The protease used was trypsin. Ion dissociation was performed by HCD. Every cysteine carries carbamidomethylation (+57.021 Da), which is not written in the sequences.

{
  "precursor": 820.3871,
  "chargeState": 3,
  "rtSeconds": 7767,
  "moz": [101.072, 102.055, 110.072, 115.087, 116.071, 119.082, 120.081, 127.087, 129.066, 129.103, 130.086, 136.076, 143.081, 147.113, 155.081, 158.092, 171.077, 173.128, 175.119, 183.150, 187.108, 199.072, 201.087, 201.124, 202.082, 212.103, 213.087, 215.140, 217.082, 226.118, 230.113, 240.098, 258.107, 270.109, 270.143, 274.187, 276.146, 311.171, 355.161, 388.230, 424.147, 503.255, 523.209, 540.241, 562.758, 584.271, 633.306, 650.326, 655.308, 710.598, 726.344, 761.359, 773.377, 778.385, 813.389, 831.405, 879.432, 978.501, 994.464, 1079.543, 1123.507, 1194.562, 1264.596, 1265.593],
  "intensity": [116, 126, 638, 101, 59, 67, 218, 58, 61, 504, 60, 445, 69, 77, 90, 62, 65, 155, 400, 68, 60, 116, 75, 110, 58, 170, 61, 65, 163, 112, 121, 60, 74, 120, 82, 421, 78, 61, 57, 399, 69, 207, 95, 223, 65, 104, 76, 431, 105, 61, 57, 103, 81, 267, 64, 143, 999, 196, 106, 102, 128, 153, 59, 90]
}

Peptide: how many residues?
It contains 22 residues.

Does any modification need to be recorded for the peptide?
No, none.

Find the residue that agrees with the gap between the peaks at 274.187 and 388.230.
With a residue mass of 114.043, asparagine (N) matches the gap of 114.043.

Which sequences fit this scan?
DGGPNVKYYEAADTVTQFDNVR (confidence 0.99)

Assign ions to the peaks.
175.119 [y1] | 274.187 [y2] | 388.230 [y3] | 503.255 [y4] | 650.326 [y5] | 778.385 [y6] | 879.432 [y7] | 978.501 [y8] | 1079.543 [y9] | 540.241 [b6] | 831.405 [b8] | 994.464 [b9] | 1123.507 [b10] | 158.092 [y1-NH3] | 761.359 [y6-NH3] | 424.147 [b5-NH3] | 813.389 [b8-H2O] | 202.082 [a3] | 115.087 [internal-AA-CO] | 127.087 [internal-GP-CO] | 143.081 [internal-AA] | 155.081 [internal-GP] | 173.128 [internal-TV-CO] | 199.072 [internal-DT-H2O] | 201.087 [internal-EA] | 201.124 [internal-TV] | 212.103 [internal-PN] | 217.082 [internal-DT] | 230.113 [internal-TQ] | 258.107 [internal-AAD] | 311.171 [internal-PNV] | 584.271 [internal-KYYE] | 101.072 [immonium Q] | 102.055 [immonium E] | 120.081 [immonium F] | 136.076 [immonium Y]

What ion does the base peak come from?
The peak at m/z 879.432 belongs to y7, i.e. the last 7 residues (TQFDNVR), charge 1+.

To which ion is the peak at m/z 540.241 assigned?
Peak at m/z 540.241, assigned b6: the first 6 residues (DGGPNV), charge 1+.

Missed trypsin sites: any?
The enzyme failed to cut after K7, giving a count of 1.